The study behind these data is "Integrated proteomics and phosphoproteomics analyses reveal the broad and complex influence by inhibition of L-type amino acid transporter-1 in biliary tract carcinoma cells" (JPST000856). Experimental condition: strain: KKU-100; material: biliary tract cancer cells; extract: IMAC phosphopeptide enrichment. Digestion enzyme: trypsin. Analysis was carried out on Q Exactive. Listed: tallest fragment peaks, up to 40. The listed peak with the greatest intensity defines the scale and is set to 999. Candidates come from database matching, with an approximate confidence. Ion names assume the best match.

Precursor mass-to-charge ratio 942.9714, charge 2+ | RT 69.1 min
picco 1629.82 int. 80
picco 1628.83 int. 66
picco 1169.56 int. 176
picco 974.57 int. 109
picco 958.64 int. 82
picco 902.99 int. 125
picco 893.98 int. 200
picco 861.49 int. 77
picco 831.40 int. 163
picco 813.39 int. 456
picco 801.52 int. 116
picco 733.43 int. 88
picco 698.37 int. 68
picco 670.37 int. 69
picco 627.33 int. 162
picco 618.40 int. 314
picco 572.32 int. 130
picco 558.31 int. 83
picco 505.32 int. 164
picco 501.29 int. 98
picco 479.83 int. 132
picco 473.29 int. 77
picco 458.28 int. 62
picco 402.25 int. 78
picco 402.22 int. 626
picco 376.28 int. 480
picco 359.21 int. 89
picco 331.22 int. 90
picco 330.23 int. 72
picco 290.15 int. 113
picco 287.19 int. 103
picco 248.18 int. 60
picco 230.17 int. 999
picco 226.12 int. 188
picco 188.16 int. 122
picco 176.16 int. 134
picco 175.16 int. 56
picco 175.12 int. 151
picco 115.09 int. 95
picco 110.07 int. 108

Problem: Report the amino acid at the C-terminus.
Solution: Lysine, K.

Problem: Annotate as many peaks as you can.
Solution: 376.28 = y1, 505.32 = y2, 618.40 = y3, 733.43 = y4, 861.49 = y5, 974.57 = y6, 287.19 = b1, 402.22 = b2, 501.29 = b3, 558.31 = b4, 627.33 = b5-H3PO4, 698.37 = b6-H3PO4, 813.39 = b7-H3PO4, 1169.56 = b10-H3PO4, 473.29 = a3, 893.98 = prec-H3PO4 2+, 230.17 = whole tag

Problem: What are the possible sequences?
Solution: [TMT6plex]-GDVGS[Phospho]ADIQDLEK[TMT6plex] [99%]

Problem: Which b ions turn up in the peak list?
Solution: b1, b2, b3 and b4.